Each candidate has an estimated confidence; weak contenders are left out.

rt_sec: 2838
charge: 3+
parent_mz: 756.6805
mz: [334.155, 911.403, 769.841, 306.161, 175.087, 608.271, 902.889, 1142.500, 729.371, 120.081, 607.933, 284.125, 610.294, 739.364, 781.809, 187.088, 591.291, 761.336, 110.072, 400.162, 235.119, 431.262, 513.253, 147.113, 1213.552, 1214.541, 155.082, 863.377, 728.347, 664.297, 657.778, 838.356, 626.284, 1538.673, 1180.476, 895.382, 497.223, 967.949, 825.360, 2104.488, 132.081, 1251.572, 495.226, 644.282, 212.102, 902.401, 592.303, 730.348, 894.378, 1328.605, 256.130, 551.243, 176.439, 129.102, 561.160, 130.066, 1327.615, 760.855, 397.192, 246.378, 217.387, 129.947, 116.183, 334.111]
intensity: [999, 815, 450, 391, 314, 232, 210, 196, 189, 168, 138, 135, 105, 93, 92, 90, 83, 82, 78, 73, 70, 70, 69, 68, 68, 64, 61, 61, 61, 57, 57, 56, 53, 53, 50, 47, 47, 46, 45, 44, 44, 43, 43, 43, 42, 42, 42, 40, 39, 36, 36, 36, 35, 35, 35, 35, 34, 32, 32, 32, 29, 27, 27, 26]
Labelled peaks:
* 334.155 = b2
* 911.403 = y17++
* 769.841 = y14++
* 306.161 = a2
* 608.271 = y17+++ isotope
* 902.889 = y17-NH3++
* 1142.500 = y10
* 120.081 = imm(F)
* 607.933 = y17+++
* 284.125 = internal PGE
* 591.291 = y5
* 761.336 = y14-NH3++
* 110.072 = imm(H)
* 431.262 = y4
* 147.113 = y1
* 155.082 = internal PG
* 728.347 = y6
* 664.297 = y12++
* 1538.673 = y14
* 967.949 = y18++
* 825.360 = y15-H2O++
* 212.102 = internal PN
* 902.401 = y17-H2O++
* 730.348 = b6
* 129.102 = y1-H2O
Proposed peptide: FWIPGEPNNAGNNEHC[Carbamidomethyl]GNIK
P(correct): 0.99
PTMs: carbamidomethylation on C16
Theoretical neutral mass: 2267.0178 Da
Matched intensity: 66%
Backbone bonds with an ion: 9 of 19
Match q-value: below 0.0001
From protein: C-type lectin domain family 4 member K (CD207, Q9UJ71)
Position in protein: 280-299
Precursor neutral mass: 2267.020 Da
Order not shown by the fragments: F1-W2, P4-E6, P7-N8, N9-A10, G11-E14, G17-I19

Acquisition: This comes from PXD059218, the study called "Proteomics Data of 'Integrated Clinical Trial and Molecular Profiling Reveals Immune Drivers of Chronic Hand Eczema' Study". Sample origin: Homo sapiens. Sample conditions: material: skin. Proteolysis: trypsin. Instrument and fragmentation method: Orbitrap Exploris 480, HCD.